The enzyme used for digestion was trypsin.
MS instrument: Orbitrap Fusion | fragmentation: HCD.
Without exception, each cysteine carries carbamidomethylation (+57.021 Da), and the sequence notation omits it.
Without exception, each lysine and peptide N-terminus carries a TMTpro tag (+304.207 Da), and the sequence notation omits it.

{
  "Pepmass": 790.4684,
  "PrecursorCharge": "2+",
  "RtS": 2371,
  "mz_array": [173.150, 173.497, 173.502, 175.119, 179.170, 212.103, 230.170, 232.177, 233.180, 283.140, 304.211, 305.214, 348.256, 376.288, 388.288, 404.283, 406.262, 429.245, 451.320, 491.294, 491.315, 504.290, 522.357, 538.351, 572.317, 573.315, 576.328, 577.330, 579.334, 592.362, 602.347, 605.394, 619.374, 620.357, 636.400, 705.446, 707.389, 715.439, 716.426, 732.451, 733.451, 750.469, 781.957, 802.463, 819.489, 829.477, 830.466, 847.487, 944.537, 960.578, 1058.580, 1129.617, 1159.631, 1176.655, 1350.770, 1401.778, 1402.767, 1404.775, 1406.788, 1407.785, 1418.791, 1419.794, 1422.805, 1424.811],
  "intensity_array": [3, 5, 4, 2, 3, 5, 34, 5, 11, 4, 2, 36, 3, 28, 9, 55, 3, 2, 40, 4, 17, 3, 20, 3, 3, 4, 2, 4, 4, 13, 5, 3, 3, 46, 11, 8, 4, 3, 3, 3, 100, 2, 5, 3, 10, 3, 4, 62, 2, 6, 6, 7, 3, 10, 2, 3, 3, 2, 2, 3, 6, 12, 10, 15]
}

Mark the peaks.
y(1) +K at 451.320 | y(2) +A at 522.357 | y(3) +N at 636.400 | y(6) +LNP at 960.578 | y(8) +SE at 1176.655 | b(1) +V at 404.283 | b(2) +S at 491.315 | b(3) +E at 620.357 | b(5) +LN at 847.487 | b(6) +P at 944.537 | b(7) +N at 1058.580 | b(8) +A at 1129.617 | y(3)-NH3 at 619.374 | y(4)-H2O at 715.439 | y(4)-NH3 at 716.426 | y(8)-NH3 at 1159.631 | b(3)-H2O at 602.347 | b(5)-H2O at 829.477 | a(1) at 376.288 | a(3) at 592.362 | a(5) at 819.489 | precursor-NH3 2+ at 781.957 | internal NP at 212.103 | internal PNA at 283.140 | whole tag at 305.214

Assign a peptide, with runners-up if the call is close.
VSELNPNAK (99%)

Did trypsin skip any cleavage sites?
Missed cleavages: none.

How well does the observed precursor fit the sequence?
We calculate m/z 790.4686, so the error is -0.3 ppm.